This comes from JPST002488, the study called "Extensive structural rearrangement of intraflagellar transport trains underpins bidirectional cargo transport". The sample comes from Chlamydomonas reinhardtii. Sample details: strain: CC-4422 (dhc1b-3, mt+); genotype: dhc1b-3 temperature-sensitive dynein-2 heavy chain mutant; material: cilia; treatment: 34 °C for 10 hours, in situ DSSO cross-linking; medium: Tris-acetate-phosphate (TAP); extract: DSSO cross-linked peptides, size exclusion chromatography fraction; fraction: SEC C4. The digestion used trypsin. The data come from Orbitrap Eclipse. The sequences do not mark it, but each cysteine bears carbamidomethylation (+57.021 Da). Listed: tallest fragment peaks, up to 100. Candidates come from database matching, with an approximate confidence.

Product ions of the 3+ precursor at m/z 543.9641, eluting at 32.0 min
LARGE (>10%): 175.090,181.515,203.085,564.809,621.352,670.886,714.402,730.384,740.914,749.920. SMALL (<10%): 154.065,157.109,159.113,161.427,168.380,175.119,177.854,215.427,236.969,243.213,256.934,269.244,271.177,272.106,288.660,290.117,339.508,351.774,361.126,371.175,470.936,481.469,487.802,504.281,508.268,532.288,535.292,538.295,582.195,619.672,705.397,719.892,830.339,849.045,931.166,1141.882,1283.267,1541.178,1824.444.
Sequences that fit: {"MASVLLREPSSGNLR": "very strong"}
Mods: none | Elemental formula: C68H120N22O22S | Explained intensity: 74% | Cleavages seen: 8 of 14 | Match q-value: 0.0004 | From protein: Calcium-transporting ATPase (CHLRE_02g145100v5, A0A2K3E3U6) | Organism: Chlamydomonas reinhardtii
Fragment assignments:
157.11 → y1-H2O
175.09 → a2
175.12 → y1
203.09 → b2
271.18 → y2-NH3
272.11 → b3-H2O
290.12 → b3
371.18 → b4-H2O
508.27 → y9²⁺
564.81 → y10²⁺
621.35 → y11²⁺
670.89 → y12²⁺
705.40 → y13-H2O²⁺
714.40 → y13²⁺
730.38 → y7
740.91 → y14-H2O²⁺
749.92 → y14²⁺